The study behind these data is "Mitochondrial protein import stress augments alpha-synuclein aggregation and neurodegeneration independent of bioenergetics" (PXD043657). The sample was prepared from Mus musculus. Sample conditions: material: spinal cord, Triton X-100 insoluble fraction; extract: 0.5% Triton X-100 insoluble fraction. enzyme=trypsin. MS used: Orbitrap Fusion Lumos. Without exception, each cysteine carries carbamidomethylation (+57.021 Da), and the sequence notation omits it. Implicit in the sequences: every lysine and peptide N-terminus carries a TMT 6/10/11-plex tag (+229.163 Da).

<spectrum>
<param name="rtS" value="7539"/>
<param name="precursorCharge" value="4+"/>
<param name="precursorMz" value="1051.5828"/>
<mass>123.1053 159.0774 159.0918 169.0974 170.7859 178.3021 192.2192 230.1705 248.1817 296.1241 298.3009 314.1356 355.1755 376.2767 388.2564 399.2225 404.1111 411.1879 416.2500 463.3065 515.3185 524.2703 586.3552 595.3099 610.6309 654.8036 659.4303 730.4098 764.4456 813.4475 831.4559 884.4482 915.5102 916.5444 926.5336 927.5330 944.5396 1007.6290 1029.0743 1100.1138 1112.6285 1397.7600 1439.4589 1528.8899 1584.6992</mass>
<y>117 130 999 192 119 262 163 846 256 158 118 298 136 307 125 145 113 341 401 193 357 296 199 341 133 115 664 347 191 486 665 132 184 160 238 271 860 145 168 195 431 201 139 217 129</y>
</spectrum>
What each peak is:
* 376.2767 = y1 +K
* 463.3065 = y2 +S
* 659.4303 = y4 +PV
* 764.4456 = y11^2
* 416.2500 = b1 +W
* 515.3185 = b2 +V
* 586.3552 = b3 +A
* 730.4098 = b5 +GS
* 831.4559 = b6 +T
* 944.5396 = b7 +L
* 1112.6285 = b9 +PA
* 813.4475 = b6-18
* 926.5336 = b7-18
* 388.2564 = a1
* 916.5444 = a7
* 169.0974 = internal PA
* 296.1241 = internal PSE-18
* 314.1356 = internal PSE
* 355.1755 = internal PAW
* 399.2225 = internal STLP
* 411.1879 = internal PPSE
* 524.2703 = internal PPSEL
* 595.3099 = internal PPSELA
* 159.0918 = immonium W
* 230.1705 = cleaved tag
* 927.5330 = b7-18 iso1
Best candidate: WVAGSTLPAWIPPSELAAANLSVDTTYRPHIPVSK - probable
Modifications: only the fixed ones
Mass error: +2.1 ppm
Intensity explained: 76%
From protein: Ubiquitin-associated and SH3 domain-containing protein B (Ubash3b, Q8BGG7)
Position in protein: 494-528
Observed mass: 4202.302 Da
Order not shown by the fragments: G4-S5, P8-A9, W10-D24, T25-I31, P32-V33